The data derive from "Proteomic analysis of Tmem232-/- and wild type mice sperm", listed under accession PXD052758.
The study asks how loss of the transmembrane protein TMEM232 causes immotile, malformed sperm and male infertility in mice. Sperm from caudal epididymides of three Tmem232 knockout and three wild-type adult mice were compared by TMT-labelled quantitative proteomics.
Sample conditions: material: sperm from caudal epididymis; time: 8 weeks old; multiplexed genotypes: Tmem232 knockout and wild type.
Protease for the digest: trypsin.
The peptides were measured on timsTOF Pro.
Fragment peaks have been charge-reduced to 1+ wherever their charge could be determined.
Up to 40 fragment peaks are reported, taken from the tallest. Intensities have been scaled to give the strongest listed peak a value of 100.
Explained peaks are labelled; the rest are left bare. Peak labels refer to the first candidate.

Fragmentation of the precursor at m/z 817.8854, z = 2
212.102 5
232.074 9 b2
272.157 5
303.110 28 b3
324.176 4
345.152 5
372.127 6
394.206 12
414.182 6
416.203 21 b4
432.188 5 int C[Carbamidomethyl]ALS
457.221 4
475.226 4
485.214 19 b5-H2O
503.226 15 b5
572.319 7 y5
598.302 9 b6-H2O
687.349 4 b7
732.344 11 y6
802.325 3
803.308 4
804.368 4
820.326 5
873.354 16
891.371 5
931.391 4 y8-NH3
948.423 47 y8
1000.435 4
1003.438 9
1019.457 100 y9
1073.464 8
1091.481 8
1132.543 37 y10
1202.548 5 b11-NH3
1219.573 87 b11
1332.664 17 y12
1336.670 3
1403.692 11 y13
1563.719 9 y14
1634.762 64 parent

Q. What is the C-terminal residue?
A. Lysine (K).

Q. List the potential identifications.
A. AC[Carbamidomethyl]ALSIAESC[Carbamidomethyl]RPGDK (firm, 99%)

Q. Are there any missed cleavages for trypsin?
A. None were missed.

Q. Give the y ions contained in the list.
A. y5, y6, y8, y9, y10, y12, y13 and y14.